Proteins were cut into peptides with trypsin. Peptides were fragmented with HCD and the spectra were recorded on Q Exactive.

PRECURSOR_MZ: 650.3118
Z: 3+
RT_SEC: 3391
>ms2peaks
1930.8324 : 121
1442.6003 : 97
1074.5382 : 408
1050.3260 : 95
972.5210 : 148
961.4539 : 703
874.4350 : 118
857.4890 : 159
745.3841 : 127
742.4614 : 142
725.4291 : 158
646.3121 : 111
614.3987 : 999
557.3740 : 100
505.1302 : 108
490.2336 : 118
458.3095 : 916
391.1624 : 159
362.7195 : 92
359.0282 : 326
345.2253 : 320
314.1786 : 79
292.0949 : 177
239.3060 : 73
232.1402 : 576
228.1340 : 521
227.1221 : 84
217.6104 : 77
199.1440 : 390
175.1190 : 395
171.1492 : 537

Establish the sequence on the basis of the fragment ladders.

The precursor ion (m/z 650.3118, charge 3+) has a neutral mass of 1947.914 Da.

y series, read from the C-terminus, starting from water plus a proton (19.018):
y1 175.1190: +156.1012 = R
y2 232.1402: +57.0212 = G
y3 345.2253: +113.0851 = L/I
y4 458.3095: +113.0842 = L/I
y5 557.3740: +99.0645 = V
y6 614.3987: +57.0247 = G
y7 742.4614: +128.0627 = Q
y8 857.4890: +115.0276 = D
y9 972.5210: +115.0320 = D
Delta mass, final y ion to intact peptide (MH+): 976.40 = a gap, not read here

b series, N-terminal residue first, counted from a proton (1.007):
b2 199.1440: +198.1367 = a mass that would fit V + V
b? 490.2336: +291.0896 = a gap consistent with C(+57.02) + M

Between the cleavages of b 490.2336 and y 972.5210, by the precursor mass: 487.17 = a gap, not read here

So far the sequence reads [198.1367][291.0896][487.17]DDQGVLLGR, with masses in place of the unread parts. Leu and Ile weigh the same, so both are written L.

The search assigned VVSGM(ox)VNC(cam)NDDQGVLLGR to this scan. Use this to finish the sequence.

198.1367 Da is VV, whose residues add up to 198.137.
291.0896 Da is SGM(ox), whose residues add up to 291.089.
487.17 Da is VNC(cam)N, whose residues add up to 487.185.
Calculated mass 1947.914 Da; observed 1947.914 Da.

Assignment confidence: secure
Assignments:
614.3987: y6
458.3095: y4
232.1402: y2
171.1492: a2
175.1190: y1
199.1440: b2
345.2253: y3
292.0949: internal SGM(ox)
391.1624: internal VSGM(ox)
857.4890: y8
725.4291: y7-NH3
972.5210: y9
742.4614: y7
490.2336: b5
557.3740: y5